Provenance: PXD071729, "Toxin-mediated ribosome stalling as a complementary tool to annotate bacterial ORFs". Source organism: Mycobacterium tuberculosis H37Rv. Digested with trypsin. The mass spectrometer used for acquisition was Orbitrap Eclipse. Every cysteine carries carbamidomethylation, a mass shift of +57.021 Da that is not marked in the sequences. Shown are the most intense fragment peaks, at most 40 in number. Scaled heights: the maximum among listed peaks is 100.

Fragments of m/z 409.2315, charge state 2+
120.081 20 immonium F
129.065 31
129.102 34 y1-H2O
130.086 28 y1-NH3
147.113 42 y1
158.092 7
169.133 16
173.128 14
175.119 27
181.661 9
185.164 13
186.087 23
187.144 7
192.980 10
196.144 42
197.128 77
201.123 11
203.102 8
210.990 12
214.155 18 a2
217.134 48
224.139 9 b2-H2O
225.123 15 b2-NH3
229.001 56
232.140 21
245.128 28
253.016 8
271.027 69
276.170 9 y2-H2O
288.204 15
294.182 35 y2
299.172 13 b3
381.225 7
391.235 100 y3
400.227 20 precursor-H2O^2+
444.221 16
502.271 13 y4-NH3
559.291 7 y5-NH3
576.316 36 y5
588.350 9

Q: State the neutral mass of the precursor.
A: 816.448 Da, i.e. (m/z − 1.00728) × 2.

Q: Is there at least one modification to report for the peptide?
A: Modifications to report: none.

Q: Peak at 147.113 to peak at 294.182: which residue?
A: Gap: 147.069 | Match: phenylalanine (F) | Residue mass: 147.068

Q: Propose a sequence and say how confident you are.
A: QIGQPFK
Match probability: 99%
Alternatives: none close

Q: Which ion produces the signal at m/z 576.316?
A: The signal at m/z 576.316 is annotated y5: the last 5 residues (GQPFK), charge 1+.